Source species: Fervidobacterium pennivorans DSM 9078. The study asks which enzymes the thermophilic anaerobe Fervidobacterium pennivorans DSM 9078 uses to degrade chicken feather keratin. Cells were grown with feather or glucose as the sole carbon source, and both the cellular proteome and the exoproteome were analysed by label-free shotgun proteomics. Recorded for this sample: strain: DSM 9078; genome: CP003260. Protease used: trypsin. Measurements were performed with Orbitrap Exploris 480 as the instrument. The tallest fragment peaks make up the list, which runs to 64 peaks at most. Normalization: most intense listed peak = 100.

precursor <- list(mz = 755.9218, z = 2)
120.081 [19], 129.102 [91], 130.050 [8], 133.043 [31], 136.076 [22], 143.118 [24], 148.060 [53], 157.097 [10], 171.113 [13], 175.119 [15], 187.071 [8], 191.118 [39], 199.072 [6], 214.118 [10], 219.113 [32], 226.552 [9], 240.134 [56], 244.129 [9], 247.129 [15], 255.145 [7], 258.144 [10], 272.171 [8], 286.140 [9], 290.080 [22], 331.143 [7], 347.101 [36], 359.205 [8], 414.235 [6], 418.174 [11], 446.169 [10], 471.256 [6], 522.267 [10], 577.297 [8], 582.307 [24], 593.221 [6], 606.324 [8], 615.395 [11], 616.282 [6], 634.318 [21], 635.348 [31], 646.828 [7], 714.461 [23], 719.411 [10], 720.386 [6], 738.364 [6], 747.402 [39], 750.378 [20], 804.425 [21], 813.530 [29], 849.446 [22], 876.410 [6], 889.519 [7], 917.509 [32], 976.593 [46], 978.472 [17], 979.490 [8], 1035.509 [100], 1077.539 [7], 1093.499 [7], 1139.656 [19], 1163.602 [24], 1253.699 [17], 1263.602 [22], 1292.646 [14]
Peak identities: y1+ +R at 175.119 | y5+ at 615.395 | y6+ +V at 714.461 | y7+ +V at 813.530 | y8+ +Y at 976.593 | y9+ +Y at 1139.656 | y10+ +N at 1253.699 | b3+ +GTV at 258.144 | b3-H2O+ at 240.134 | b10-H2O+ at 1077.539 | parent-NH3++ at 747.402 | imm. Y at 136.076
ID: GTVNYYVVQALKR
Reliability: confident, 99%
PTMs: none | Monoisotopic mass: 1509.8304 Da | Precursor mass error: -0.9 ppm | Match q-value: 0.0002 | From protein: endopeptidase La (Ferpe_1974, H9UES9) | Neutral mass: 1509.829 Da | Residues whose order the peaks leave open: G1-V3, Q9-K12